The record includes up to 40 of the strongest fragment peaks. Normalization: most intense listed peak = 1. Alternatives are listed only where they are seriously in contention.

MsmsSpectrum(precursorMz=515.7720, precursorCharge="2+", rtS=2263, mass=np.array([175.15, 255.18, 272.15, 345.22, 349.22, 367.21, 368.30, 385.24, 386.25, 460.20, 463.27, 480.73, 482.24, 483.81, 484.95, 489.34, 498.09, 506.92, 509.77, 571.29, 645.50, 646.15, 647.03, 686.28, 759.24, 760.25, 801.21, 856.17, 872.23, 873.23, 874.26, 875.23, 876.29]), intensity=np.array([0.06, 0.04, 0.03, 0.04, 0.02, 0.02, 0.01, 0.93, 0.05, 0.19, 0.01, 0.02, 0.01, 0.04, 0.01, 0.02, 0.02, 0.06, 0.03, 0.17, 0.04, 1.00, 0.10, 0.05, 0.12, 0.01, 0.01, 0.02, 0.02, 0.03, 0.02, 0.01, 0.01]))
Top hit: [+229.1629]-DDADLPR
P(correct): 99%
PTMs: a TMT 6/10/11-plex tag on the N-terminus; Chemical formula: C40[13C]4H72N11[15N]O16; Calculated mass: 1029.5294 Da; Error: +0.1 ppm; Taxon: Mus musculus; Neutral mass: 1029.529 Da
Fragment ions: y1 (175.15); y2-NH3 (255.18); y2 (272.15); b1 (345.22); y3-H2O (367.21); y3 (385.24); y3 isotope (386.25); b2 (460.20); y4-H2O (482.24); parent-H2O++ (506.92); y5 (571.29); b4 (646.15); b4 isotope (647.03); y6 (686.28); b5 (759.24); b5 isotope (760.25)

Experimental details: Species sampled: Mus musculus. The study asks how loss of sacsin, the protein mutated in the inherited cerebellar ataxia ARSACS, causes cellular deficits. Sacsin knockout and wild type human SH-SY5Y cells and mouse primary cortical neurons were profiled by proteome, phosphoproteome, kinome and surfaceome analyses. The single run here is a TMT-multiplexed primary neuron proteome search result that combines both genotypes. The proteins underwent trypsin digestion. Fragmentation: CID. Fragments were measured at unit resolution, so match them within 0.5 m/z.